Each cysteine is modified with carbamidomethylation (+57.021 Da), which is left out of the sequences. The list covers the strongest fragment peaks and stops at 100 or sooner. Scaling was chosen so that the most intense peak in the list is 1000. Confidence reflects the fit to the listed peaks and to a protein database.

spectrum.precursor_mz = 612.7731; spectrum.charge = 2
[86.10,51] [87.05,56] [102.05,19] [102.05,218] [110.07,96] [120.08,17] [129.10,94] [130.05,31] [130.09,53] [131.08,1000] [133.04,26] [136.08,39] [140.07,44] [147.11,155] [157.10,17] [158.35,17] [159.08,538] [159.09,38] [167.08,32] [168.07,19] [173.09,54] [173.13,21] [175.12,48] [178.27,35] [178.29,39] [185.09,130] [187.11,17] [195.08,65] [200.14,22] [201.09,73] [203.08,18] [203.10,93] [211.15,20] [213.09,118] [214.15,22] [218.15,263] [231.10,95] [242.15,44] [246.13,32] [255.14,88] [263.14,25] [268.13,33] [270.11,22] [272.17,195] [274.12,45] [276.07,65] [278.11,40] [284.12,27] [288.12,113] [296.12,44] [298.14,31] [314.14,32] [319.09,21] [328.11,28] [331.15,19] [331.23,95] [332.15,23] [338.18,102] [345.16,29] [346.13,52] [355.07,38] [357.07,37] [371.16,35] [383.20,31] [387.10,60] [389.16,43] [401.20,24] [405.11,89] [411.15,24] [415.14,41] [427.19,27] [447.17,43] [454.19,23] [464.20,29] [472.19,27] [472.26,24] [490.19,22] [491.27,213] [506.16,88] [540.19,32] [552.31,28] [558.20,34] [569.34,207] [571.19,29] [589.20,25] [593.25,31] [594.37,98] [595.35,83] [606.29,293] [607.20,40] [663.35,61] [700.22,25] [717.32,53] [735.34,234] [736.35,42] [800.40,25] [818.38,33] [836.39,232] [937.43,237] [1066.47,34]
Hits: {"SAETTEDCIAK": 0.99}
Chemical formula: C48H81N13O22S
Calculated mass: 1223.5340 Da
Backbone bonds with an ion: 9 of 10
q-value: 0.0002
Protein's organism: Homo sapiens
Stretches of unproven order: S1-A2
Interpreted peaks:
immonium L/I: 86.10
immonium E: 102.05
y1-H2O: 129.10
y1-NH3: 130.09
a2: 131.08
immonium C(cam): 133.04
y1: 147.11
b2: 159.08
internal-AE-CO: 173.09
internal-TT-H2O: 185.09
y2-H2O: 200.14
internal-AE: 201.09
internal-TT: 203.10
internal-ET-H2O: 213.09
y2: 218.15
internal-ET: 231.10
internal-CI-CO: 246.13
b3-H2O: 270.11
internal-CI: 274.12
internal-DC: 276.07
b3: 288.12
internal-TED-H2O: 328.11
y3: 331.23
internal-CIA: 345.16
internal-TED: 346.13
b4-H2O: 371.16
internal-EDC-H2O: 387.10
internal-EDC: 405.11
internal-TTED: 447.17
y4: 491.27
internal-TEDC: 506.16
y5: 606.29
y6-H2O: 717.32
y6: 735.34
y7-H2O: 818.38
y7: 836.39
y8: 937.43
y9: 1066.47

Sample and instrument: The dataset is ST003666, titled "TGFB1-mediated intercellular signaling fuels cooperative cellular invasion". Sample species: Homo sapiens. Protein digestion was performed with trypsin. For these measurements the instrument was Thermo Orbitrap Fusion Lumos Tribrid and fragmentation was done by HCD.